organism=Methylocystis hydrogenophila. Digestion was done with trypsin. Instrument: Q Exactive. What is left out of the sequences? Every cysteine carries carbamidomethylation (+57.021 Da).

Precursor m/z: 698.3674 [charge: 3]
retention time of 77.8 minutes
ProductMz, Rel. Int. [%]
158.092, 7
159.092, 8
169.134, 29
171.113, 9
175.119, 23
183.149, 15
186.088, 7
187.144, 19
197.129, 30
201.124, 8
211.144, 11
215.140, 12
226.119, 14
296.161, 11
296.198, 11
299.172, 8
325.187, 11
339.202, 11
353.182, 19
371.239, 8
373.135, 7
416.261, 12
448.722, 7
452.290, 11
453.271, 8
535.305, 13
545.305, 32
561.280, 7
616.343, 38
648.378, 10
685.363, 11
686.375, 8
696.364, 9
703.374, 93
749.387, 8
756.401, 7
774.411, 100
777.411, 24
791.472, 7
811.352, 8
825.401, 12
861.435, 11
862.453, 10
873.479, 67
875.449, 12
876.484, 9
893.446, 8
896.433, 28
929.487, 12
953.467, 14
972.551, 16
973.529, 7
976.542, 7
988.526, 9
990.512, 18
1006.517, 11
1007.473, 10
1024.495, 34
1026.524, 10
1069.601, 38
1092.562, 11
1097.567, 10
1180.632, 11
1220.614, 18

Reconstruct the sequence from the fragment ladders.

Precursor m/z = 698.3674, charge = 3+, neutral mass = 2092.080 Da.

y-ion ladder, read starting at the C-terminus, from H2O plus a proton (19.018):
y1 175.119: +156.101 = R
y3 416.261: +241.142 = possibly L/I + Q (order not shown)
y4 545.305: +129.044 = E
y5 616.343: +71.038 = A
y6 703.374: +87.031 = S
y7 774.411: +71.037 = A
y8 873.479: +99.068 = V
y9 972.551: +99.072 = V
y10 1069.601: +97.050 = P
Whole peptide (MH+) minus the last y ion: 1023.49 = a stretch of undetermined residues

b series, read from the N-terminus, starting from a proton (1.007):
b? 226.119: +225.112 = possibly P + Q (order not shown)
b? 339.202: +113.083 = L/I
b? 452.290: +113.088 = L/I
b? 696.364: +244.074 = possibly D + E, or M(+15.99) + P (order not shown)
b? 825.401: +129.037 = perhaps E
b? 953.467: +128.066 = Q
b? 1024.495: +71.028 = A
b? 1220.614: +196.119 = possibly P + V (order not shown)

Together the steps give [225.112]LL[244.074][129.037]QAPVVASAE[241.142]R, with each open stretch written as its mass. Mass does not tell L from I, so L stands for either.

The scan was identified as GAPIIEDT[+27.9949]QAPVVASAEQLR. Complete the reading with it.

225.112 = GAP (calculated 225.111)
244.074 = ED (calculated 244.070)
129.037 = T[+27.9949] (calculated 129.043)
241.142 = QL (calculated 241.143)
Peptide mass: 2092.080 Da (calculated).

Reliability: strong
Ions assigned: 175.119 = y1, 416.261 = y3, 545.305 = y4, 616.343 = y5, 703.374 = y6, 774.411 = y7, 873.479 = y8, 972.551 = y9, 1069.601 = y10, 535.305 = y10++, 226.119 = b3, 339.202 = b4, 452.290 = b5, 696.364 = b7, 825.401 = b8, 953.467 = b9, 1024.495 = b10, 1220.614 = b12, 158.092 = y1-NH3, 685.363 = y6-H2O, 756.401 = y7-H2O, 1007.473 = b10-NH3, 169.134 = internal-PV-CO, 171.113 = internal-VA, 183.149 = internal-PI-CO, 197.129 = internal-PV, 211.144 = internal-PI, 296.198 = internal-PVV, 373.135 = internal-DT[+27.9949]Q, 453.271 = internal-PIIE